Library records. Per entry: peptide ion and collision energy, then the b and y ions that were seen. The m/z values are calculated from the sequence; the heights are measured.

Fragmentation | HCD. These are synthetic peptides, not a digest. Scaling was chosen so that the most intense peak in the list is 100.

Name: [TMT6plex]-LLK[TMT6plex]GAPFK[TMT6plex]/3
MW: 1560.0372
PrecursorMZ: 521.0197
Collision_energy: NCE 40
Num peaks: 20
310.702 5 y3(2+)
343.254 54 b1
376.276 42 y1
407.302 16 b3(2+)
435.812 34 b4(2+)
456.338 25 b2
471.331 45 b5(2+)
519.857 3 b6(2+)
523.344 18 y2
553.360 22 y6(2+)
593.392 7 b7(2+)
609.902 30 y7(2+)
620.397 100 y3
691.434 13 y4
748.456 36 y5
813.596 5 b3
870.618 8 b4
941.655 9 b5
1105.713 1 y6
1218.797 1 y7

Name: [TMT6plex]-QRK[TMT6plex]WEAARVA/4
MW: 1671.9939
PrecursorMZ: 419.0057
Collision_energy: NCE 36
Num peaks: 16
189.123 7 y2
257.669 20 b2(2+)
345.224 7 y3
358.229 27 b1
396.241 40 b5(3+)
416.262 47 y4
419.920 20 b6(3+)
436.298 7 b3(2+)
443.599 33 b7(3+)
487.299 100 y5
514.330 7 b2
580.343 20 y8(2+)
616.341 40 y6
629.377 7 b6(2+)
664.896 7 b7(2+)
802.421 20 y7

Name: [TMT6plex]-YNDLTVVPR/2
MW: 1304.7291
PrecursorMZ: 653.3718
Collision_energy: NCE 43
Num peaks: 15
175.119 43 y1
272.172 75 y2
371.240 16 y3
393.234 23 b1
470.309 10 y4
507.276 14 b2
571.356 11 y5
622.303 100 b3
684.440 58 y6
735.387 38 b4
799.467 6 y7
836.435 63 b5
913.510 9 y8
935.504 20 b6
1034.572 4 b7

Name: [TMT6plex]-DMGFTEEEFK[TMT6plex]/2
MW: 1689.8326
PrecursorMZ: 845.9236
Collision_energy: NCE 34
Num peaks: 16
345.197 100 b1
376.276 64 y1
476.238 33 b2
523.344 57 y2
533.259 32 b3
652.387 21 y3
680.328 27 b4
781.429 26 y4
910.418 26 b6
1011.520 22 y6
1039.460 19 b7
1158.588 7 y7
1168.503 27 b8
1215.609 17 y8
1315.571 11 b9
1346.650 17 y9

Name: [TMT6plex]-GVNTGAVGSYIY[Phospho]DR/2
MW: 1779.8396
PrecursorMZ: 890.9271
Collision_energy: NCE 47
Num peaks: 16
175.119 100 y1
287.192 78 b1
290.146 9 y2
386.260 28 b2
500.303 28 b3
533.176 8 y3
601.351 10 b4
646.260 5 y4
658.372 33 b5
729.409 37 b6
809.323 2 y5
828.478 8 b7
885.499 8 b8
896.355 2 y6
953.376 4 y7
972.531 5 b9

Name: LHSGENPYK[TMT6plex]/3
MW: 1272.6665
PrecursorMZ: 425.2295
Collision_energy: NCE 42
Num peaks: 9
251.150 64 b2
318.700 5 y3(2+)
338.182 10 b3
376.276 100 y1
395.204 3 b4
524.246 9 b5
539.339 60 y2
636.392 10 y3
638.289 13 b6

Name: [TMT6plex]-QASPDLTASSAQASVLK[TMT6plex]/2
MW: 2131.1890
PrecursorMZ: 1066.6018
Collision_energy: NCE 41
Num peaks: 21
358.229 100 b1
376.276 68 y1
429.266 68 b2
489.360 44 y2
516.298 62 b3
588.428 14 y3
675.460 19 y4
728.378 63 b5
746.497 15 y5
841.462 19 b6
874.556 5 y6
942.509 12 b7
945.593 5 y7
1013.547 5 b8
1032.625 5 y8
1100.578 3 b9
1119.657 5 y9
1187.611 3 b10
1190.694 3 y10
1386.706 2 b12
1404.826 3 y12